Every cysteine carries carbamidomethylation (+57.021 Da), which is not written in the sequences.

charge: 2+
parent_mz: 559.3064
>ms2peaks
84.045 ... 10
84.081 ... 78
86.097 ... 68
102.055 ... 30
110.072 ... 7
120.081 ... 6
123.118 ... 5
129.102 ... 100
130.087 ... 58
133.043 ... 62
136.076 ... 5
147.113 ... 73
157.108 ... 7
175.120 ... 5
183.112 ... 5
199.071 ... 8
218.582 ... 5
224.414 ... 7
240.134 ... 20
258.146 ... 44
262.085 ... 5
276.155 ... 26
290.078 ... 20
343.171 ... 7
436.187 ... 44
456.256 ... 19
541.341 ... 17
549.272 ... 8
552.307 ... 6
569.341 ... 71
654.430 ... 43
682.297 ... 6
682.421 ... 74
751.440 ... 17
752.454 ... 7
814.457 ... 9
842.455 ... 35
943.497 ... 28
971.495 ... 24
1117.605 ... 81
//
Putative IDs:
  RGELLLCEK (confident, 99%)
Precursor error: +1.9 ppm
Intensity explained: 90%
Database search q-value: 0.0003
Species: Verticillium dahliae
Measured neutral mass: 1116.598 Da
Order taken from the database: R1-E3
Assigned peaks: 129.102: y1-H2O, 1117.605: precursor, 84.081: imm K-NH3, 682.421: b6, 147.113: y1, 569.341: b5, 86.097: imm L/I, 133.043: imm C(cam), 130.087: y1-NH3, 436.187: y3, 258.146: y2-H2O, 654.430: a6, 842.455: b7, 102.055: imm E, 943.497: y8-H2O, 276.155: y2, 971.495: b8, 290.078: CE internal, 456.256: b4, 541.341: a5, 84.045: imm E-H2O, 814.457: a7, 549.272: y4, 343.171: b3, 552.307: b5-NH3, 262.085: CE-CO internal

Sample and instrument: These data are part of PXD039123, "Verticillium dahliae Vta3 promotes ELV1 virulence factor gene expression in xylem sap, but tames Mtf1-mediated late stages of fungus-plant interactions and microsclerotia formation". The sample was prepared from Verticillium dahliae JR2. Sample details: strain: JR2; material: mycelium; medium: potato dextrose medium; time: 5 days growth; extract: GFP-Trap pull-down eluate. Peptides were generated by digestion with trypsin. MS instrument: Q Exactive HF. Peaks come from MaxQuant's processed lists, in which most multiply charged fragments are given as 1+.